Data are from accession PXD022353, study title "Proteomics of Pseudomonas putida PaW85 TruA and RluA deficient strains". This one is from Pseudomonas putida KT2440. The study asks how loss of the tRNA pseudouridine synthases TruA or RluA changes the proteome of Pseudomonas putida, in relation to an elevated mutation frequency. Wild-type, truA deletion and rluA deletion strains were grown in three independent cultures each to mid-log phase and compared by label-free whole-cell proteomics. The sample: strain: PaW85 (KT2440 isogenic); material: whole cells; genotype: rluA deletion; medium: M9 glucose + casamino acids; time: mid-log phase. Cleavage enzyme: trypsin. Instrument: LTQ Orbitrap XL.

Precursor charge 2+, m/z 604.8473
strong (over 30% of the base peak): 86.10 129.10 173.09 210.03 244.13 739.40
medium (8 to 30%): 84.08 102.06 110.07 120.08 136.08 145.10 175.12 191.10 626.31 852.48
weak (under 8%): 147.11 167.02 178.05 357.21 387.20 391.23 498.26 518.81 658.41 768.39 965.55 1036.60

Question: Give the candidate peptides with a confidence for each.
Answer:
1. TAALLLQHWR | very strong

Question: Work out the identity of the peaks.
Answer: 86.10 imm(L/I); 110.07 imm(H); 145.10 a2; 173.09 b2; 175.12 y1; 244.13 b3; 357.21 b4; 498.26 y3; 518.81 y8²⁺; 626.31 y4; 739.40 y5; 852.48 y6; 1036.60 y8